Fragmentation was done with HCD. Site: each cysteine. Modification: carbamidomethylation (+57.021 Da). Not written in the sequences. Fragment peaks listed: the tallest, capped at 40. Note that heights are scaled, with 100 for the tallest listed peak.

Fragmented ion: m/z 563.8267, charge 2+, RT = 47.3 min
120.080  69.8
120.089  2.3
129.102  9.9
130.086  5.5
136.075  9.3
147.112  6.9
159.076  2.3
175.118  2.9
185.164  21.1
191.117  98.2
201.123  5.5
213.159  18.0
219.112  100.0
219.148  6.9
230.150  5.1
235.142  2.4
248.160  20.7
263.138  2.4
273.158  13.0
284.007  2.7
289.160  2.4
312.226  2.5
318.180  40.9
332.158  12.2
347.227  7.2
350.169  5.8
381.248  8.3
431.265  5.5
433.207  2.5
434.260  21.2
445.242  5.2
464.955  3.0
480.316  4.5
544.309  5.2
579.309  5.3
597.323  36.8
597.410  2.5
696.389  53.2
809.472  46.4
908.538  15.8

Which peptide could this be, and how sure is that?
AFVLVYSVTK
Estimated probability: 0.99

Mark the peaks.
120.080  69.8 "F immonium"
120.089  2.3 "n/a"
129.102  9.9 "y1-H2O+"
130.086  5.5 "y1-NH3+"
136.075  9.3 "Y immonium"
147.112  6.9 "y1+"
159.076  2.3 "n/a"
175.118  2.9 "n/a"
185.164  21.1 "int VL-CO"
191.117  98.2 "a2+"
201.123  5.5 "int VT"
213.159  18.0 "int VL"
219.112  100.0 "b2+"
219.148  6.9 "n/a"
230.150  5.1 "y2-H2O+"
235.142  2.4 "int VY-CO"
248.160  20.7 "y2+"
263.138  2.4 "int VY"
273.158  13.0 "n/a"
284.007  2.7 "n/a"
289.160  2.4 "n/a"
312.226  2.5 "int VLV"
318.180  40.9 "b3+"
332.158  12.2 "int VYS-H2O"
347.227  7.2 "y3+"
350.169  5.8 "int VYS"
381.248  8.3 "n/a"
431.265  5.5 "b4+"
433.207  2.5 "n/a"
434.260  21.2 "y4+"
445.242  5.2 "n/a"
464.955  3.0 "n/a"
480.316  4.5 "n/a"
544.309  5.2 "n/a"
579.309  5.3 "y5-H2O+"
597.323  36.8 "y5+"
597.410  2.5 "n/a"
696.389  53.2 "y6+"
809.472  46.4 "y7+"
908.538  15.8 "y8+"

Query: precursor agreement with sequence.
The theoretical value, m/z 563.8290, yields a relative error of -4.0 ppm.